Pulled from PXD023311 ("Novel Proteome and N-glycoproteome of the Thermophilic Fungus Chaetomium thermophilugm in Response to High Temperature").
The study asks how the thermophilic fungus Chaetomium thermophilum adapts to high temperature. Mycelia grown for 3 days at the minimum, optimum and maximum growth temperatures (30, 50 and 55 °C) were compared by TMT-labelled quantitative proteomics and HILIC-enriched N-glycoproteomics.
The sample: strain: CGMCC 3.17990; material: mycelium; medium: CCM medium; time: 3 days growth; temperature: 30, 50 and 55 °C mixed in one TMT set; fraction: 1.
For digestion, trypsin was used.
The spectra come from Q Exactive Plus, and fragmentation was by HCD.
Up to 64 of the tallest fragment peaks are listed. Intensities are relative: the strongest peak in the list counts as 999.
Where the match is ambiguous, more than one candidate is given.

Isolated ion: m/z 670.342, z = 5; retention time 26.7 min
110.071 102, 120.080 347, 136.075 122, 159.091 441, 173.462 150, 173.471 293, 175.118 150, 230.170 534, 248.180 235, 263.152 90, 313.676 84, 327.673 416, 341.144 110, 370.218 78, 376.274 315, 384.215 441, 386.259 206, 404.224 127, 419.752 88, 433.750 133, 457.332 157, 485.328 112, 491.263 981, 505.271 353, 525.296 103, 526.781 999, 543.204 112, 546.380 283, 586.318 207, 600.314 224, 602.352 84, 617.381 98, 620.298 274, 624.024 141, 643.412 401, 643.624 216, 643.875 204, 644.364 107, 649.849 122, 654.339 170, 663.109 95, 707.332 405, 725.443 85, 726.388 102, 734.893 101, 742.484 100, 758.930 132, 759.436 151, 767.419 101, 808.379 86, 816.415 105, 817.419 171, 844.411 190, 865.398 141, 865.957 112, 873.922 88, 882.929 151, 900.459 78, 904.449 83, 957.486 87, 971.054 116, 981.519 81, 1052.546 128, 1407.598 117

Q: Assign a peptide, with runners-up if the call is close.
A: (+229.16)-TGHELVDAFVWVK(+229.16)PGGESDGTSDTSAAR (0.99)

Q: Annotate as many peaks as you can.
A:
ion	m/z
imm H	110.071
imm F	120.080
imm W	159.091
y1	175.118
whole tag	230.170
b3++	263.152
b4++	327.673
internal PGGE	341.144
b5++	384.215
y4	404.224
b6++	433.750
internal VK(+229.16)	457.332
b7++	491.263
y5	505.271
b3	525.296
b8++	526.781
internal PGGESD	543.204
b9++	600.314
y6	620.298
internal WVK(+229.16)	643.412
b10++	649.849
b4	654.339
y7	707.332
internal VWVK(+229.16)	742.484
b5	767.419
y8	808.379
y9	865.398
y16-H2O++	873.922
y16++	882.929
b13++	971.054
b7	981.519
b8	1052.546
y15	1407.598

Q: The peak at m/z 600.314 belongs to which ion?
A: Peak at m/z 600.314, assigned b9++: the first 9 residues (TGHELVDAF), charge 2+.

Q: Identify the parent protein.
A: Glucanase (CTHT_0050750, G0SD43, Chaetomium thermophilum), residues 413 to 440.